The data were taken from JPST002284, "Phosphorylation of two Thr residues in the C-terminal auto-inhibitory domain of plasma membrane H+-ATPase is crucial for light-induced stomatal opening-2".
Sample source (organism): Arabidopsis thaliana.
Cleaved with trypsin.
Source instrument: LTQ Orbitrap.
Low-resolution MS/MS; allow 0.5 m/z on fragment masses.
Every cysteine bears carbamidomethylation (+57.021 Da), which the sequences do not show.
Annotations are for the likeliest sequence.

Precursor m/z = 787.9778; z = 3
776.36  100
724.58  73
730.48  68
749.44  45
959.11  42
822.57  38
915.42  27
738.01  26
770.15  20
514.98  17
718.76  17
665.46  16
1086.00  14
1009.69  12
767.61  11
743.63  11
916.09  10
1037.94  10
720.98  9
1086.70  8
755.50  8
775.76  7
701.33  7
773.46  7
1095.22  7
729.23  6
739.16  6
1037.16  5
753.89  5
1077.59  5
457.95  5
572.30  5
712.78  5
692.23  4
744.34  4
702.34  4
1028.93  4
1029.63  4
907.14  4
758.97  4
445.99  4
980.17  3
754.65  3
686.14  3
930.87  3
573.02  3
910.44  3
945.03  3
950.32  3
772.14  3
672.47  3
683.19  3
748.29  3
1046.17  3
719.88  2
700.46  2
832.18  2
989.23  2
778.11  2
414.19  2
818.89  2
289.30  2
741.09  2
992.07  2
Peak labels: {"289.30": "y3", "770.15": "y7", "514.98": "y10^2+", "572.30": "y11^2+", "665.46": "y12^2+", "822.57": "y15^2+", "915.42": "y16^2+", "959.11": "y17^2+", "1009.69": "y18^2+", "1095.22": "y20^2+", "730.48": "y20^3+", "672.47": "y7-98", "738.01": "y14-98^2+", "701.33": "b6-18", "724.58": "b12^2+ or y20-18^3+"}
Possible identities: {"(ac)-MNGTSWADQWDNSGDS(ph)AKGGR": "75%", "(ac)-MNGTSWADQWDNS(ph)GDSAKGGR": "25%"}